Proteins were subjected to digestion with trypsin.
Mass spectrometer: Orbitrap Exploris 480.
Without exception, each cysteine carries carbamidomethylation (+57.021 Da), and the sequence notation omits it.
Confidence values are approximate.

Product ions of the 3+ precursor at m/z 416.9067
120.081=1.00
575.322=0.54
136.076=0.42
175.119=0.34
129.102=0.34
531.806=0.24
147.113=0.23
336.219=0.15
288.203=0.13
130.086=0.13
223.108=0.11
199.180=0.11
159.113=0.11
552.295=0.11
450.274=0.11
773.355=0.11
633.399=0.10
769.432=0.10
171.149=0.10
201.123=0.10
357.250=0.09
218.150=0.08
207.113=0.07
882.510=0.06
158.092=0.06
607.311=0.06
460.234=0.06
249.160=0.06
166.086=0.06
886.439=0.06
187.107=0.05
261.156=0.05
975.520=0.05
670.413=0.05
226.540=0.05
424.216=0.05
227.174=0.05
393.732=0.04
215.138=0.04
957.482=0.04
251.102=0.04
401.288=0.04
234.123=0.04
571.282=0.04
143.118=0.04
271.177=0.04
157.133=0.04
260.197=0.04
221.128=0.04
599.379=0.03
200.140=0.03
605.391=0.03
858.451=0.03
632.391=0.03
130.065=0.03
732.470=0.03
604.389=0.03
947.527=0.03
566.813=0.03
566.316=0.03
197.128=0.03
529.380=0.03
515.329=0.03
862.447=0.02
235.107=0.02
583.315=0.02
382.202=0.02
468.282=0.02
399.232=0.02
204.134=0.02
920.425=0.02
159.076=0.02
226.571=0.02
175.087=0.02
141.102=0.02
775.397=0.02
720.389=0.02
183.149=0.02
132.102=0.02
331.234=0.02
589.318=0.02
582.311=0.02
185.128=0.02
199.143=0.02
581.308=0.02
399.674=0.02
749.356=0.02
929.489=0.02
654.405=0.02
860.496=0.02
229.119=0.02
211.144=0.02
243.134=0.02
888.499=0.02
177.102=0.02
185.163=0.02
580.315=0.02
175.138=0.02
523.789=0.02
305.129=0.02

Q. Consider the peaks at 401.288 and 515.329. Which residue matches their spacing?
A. The match is asparagine (N): gap 114.041, residue mass 114.043.

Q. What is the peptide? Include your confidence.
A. VSYIDRNILR (confidence 0.99)

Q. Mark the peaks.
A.
ion	m/z
Imm-Y	136.076
y1-NH3	158.092
a2	159.113
y1	175.119
b2	187.107
y2-NH3	271.177
y2	288.203
y5++	336.219
y6++	393.732
y3	401.288
y7++	450.274
y4	515.329
y8++	531.806
y9-H2O++	566.316
y9-NH3++	566.813
y9++	575.322
y5-NH3	654.405
y6-NH3	769.432
y7-NH3	882.510